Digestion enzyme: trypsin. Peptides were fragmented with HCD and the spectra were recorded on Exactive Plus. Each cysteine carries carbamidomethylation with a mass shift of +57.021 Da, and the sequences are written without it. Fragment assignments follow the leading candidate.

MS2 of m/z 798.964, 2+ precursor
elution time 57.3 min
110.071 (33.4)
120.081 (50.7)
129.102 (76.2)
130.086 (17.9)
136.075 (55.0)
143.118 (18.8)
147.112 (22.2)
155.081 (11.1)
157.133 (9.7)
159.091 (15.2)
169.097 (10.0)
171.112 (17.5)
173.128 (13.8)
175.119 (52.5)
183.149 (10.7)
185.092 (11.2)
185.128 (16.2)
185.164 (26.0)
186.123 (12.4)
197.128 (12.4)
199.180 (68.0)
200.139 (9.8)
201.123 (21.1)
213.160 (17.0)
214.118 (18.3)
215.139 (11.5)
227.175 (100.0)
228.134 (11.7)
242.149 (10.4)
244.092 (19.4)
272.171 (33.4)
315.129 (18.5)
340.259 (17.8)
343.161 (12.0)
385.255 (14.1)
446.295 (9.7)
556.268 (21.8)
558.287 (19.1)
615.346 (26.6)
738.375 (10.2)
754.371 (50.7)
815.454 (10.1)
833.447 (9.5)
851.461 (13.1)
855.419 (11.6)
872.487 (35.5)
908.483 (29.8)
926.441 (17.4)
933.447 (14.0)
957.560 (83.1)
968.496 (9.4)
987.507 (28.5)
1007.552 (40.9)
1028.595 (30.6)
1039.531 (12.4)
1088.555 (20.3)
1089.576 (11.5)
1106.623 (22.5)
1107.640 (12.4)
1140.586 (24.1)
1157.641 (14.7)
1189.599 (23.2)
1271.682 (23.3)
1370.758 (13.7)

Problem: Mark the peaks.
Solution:
147.112	y1
446.295	y4
957.560	y9
1028.595	y10
1157.641	y11
1271.682	y12
1370.758	y13
227.175	b2
129.102	y1-H2O
130.086	y1-NH3
199.180	a2
315.129	int. NEA
343.161	int. VNE

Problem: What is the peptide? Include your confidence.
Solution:
  ILVNEAPATLETVVK (prob. 0.99)

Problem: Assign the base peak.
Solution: Peak m/z 227.175 -> b2: the first 2 residues (IL), charge 1+.

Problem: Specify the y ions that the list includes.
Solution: y1, y4, y9, y10, y11, y12 and y13.

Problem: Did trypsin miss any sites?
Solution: Zero missed sites.